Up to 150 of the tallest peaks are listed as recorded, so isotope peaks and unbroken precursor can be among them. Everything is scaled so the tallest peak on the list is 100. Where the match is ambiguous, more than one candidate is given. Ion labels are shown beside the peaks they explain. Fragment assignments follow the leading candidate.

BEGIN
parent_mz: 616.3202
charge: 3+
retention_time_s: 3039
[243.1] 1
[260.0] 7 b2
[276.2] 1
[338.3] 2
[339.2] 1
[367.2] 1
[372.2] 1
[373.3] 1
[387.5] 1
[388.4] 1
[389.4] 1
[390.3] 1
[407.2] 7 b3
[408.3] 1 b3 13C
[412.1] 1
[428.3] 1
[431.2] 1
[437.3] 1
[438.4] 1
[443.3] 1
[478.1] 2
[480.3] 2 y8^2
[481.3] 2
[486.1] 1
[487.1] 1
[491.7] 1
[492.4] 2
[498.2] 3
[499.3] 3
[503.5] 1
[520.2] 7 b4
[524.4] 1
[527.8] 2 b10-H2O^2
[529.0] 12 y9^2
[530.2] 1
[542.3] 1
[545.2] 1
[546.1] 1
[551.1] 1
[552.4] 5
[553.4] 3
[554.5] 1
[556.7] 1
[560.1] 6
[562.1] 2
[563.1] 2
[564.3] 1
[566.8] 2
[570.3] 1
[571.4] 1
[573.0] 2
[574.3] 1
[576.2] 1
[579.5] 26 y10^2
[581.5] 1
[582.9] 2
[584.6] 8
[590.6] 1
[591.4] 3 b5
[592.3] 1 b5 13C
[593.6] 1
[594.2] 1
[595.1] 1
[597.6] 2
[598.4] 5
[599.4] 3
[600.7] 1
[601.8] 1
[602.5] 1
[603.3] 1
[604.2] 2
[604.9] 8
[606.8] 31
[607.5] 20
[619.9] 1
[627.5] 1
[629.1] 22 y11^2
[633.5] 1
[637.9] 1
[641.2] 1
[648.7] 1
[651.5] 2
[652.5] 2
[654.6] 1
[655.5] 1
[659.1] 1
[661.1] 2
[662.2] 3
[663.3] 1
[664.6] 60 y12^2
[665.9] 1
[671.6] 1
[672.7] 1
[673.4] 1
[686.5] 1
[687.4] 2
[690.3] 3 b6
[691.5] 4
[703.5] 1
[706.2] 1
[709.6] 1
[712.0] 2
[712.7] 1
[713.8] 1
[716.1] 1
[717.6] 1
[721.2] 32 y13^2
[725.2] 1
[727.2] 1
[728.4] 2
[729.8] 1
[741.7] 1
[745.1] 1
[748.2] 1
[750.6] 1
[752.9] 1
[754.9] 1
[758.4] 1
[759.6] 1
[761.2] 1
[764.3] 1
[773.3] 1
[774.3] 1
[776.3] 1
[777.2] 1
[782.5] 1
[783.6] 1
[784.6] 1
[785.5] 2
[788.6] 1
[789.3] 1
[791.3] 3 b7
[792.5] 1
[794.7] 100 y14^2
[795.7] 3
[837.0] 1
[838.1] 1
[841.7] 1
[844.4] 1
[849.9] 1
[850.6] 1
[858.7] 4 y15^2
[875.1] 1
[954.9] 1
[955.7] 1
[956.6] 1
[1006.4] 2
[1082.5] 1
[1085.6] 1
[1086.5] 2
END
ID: MQFIAVTPPSTEVRDR (99%)
Molecular formula: C80H131N23O25S; Calculated monoisotopic mass: 1845.9407 Da; Explained intensity: 56%; Bond coverage: 8 of 15; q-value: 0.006; Order not shown by the fragments: P9-R16

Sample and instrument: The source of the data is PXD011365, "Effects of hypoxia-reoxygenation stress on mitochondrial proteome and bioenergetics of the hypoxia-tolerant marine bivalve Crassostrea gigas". Sampled organism(s): Magallana gigas. Sample conditions: material: gill mitochondria. Enzyme: trypsin. Fragmentation was carried out by CID. Fragment tolerance: 0.5 m/z.